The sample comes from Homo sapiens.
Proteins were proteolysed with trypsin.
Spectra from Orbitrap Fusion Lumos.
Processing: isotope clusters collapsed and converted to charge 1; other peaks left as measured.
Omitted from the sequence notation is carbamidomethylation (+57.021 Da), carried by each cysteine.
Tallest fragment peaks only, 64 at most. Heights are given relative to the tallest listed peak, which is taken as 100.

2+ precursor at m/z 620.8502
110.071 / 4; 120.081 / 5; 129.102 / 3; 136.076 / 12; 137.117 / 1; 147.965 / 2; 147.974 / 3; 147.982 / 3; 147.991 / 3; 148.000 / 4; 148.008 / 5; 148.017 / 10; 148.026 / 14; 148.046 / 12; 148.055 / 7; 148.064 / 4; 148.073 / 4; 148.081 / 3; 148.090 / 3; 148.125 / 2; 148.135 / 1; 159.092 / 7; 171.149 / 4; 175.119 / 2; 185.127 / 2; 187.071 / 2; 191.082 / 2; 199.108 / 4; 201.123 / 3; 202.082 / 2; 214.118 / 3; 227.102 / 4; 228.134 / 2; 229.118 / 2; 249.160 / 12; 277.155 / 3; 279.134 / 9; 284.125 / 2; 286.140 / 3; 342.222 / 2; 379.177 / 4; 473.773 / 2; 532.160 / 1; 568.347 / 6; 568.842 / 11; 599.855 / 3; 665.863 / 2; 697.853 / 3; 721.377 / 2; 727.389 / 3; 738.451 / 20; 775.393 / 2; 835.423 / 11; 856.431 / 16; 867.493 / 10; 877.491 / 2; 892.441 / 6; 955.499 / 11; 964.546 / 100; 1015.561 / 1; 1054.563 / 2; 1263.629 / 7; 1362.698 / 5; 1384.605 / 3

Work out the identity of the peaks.
185.127 y1 +R[Label:13C(6)15N(4)]
568.347 y5
738.451 y7 +GL
867.493 y8 +E
964.546 y9 +P
277.155 b2 +LY
473.773 y9-H2O++
249.160 a2
187.071 internal EG
199.108 internal PE-CO
227.102 internal PE
284.125 internal PEG
136.076 Imm-Y

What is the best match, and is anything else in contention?
LYPEGLAQLAR[Label:13C(6)15N(4)] (confidence 0.99)